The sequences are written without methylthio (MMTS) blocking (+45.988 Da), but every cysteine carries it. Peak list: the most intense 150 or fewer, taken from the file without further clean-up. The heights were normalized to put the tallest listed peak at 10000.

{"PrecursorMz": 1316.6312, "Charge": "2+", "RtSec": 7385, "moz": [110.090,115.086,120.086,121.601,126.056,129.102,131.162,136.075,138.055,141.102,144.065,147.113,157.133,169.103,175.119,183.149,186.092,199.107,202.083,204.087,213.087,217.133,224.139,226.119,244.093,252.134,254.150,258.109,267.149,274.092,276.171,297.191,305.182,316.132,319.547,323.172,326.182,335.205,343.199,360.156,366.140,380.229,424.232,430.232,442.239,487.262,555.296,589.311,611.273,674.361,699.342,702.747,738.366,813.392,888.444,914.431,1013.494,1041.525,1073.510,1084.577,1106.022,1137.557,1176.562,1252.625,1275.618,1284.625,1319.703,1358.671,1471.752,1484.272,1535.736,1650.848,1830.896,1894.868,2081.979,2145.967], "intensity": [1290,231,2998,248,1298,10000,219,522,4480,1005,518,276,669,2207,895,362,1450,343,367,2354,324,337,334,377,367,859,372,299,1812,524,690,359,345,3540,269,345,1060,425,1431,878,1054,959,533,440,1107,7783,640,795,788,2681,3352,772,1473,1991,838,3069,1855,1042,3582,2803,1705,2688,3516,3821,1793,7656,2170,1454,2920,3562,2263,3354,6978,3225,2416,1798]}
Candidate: FFKPAM(ox)PFDLM(ox)VYVTNPDGSPAR
How sure: 98%
Mods: oxidation on M6 and oxidation on M11; Elemental formula: C121H178N28O34S2; Matched intensity: 49%; Bond coverage: 11 of 22; Source protein: Complement C3 (C3, Q2UVX4); Position in protein: 362-384; Species: Bos taurus; Precursor neutral mass: 2631.248 Da; Stretches of unproven order: F1-M6, P7-D9, L10-M11, P17-D18, S20-A22
Assignments:
136.08  Imm-Y
175.12  y1
267.15  a2
297.19  int KPA
316.13  int PAM(ox)
326.18  y3-17
360.16  int PFD
430.23  y4
487.26  y5
674.36  b6-64
699.34  y7
738.37  b6
813.39  y8
914.43  y9
1013.49  y10
1073.51  b18^2
1176.56  y11
1275.62  y12
1284.63  parent-64^2
1358.67  y13-64
1471.75  y14-64
1535.74  y14
1830.90  y17-64
1894.87  y17
2145.97  b18

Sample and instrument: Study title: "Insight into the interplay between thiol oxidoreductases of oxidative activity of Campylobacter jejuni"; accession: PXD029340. The material is from Campylobacter jejuni subsp. jejuni 81116. For digestion, trypsin was used. The spectra were recorded on Q Exactive.